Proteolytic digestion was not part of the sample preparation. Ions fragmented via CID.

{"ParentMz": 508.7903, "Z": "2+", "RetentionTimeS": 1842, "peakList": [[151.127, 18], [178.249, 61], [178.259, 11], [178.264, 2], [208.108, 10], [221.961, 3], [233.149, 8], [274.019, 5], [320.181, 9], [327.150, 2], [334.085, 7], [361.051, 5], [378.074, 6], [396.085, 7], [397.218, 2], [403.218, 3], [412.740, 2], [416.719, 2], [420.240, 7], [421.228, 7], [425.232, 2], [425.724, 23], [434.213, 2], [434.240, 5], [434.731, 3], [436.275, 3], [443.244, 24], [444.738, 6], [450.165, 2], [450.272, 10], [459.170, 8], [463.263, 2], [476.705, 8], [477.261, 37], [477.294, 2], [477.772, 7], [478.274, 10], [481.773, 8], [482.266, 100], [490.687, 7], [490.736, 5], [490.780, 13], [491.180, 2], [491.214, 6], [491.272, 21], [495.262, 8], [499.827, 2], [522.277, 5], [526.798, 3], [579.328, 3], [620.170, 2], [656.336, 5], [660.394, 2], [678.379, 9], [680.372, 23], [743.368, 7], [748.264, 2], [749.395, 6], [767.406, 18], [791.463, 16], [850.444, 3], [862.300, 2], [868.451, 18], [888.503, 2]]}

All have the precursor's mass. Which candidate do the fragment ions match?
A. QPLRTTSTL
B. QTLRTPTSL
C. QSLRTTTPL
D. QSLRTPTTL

Candidate A.

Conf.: near certain, 99%
Peak annotations:
* 443.244 = b8++
* 680.372 = b6-NH3
* 868.451 = b8-NH3
* 767.406 = b7-NH3
* 791.463 = y7
* 478.274 = b4-NH3
* 208.108 = b2-H2O
* 320.181 = y3
* 678.379 = y6
* 233.149 = y2
* 421.228 = y4
* 522.277 = y5
* 434.240 = b8-H2O++
* 434.731 = b8-NH3++
* 579.328 = b5-NH3
* 403.218 = y4-H2O
* 477.294 = b4-H2O